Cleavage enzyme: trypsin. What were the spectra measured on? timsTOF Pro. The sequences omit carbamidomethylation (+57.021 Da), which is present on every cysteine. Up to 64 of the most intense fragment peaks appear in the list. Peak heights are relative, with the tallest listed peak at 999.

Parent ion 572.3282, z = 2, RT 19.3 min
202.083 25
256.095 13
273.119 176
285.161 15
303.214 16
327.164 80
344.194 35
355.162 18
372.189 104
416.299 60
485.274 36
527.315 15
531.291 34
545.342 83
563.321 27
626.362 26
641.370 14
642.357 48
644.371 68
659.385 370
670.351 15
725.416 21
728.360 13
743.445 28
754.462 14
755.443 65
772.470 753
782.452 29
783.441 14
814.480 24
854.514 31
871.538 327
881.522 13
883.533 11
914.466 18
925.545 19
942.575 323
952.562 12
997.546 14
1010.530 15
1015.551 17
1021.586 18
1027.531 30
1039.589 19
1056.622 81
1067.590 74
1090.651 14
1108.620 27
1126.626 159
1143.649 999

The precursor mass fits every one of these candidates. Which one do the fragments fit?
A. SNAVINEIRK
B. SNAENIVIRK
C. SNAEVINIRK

A, peptide SNAVINEIRK.

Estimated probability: 0.99
Assignments: y2 +RK at 303.214 | y3 +I at 416.299 | y4 +E at 545.342 | y5 +N at 659.385 | y6 +I at 772.470 | y7 +V at 871.538 | y8 +A at 942.575 | y9 +N at 1056.622 | b2 +SN at 202.083 | b3 +A at 273.119 | b4 +V at 372.189 | b5 +I at 485.274 | b7 +NE at 728.360 | b9 +IR at 997.546 | y5-H2O at 641.370 | y5-NH3 at 642.357 | y6-H2O at 754.462 | y6-NH3 at 755.443 | y7-NH3 at 854.514 | y8-NH3 at 925.545 | y9-NH3 at 1039.589 | b3-NH3 at 256.095 | b4-NH3 at 355.162 | a4 at 344.194 | precursor-H2O 2+ at 563.321 | precursor at 1143.649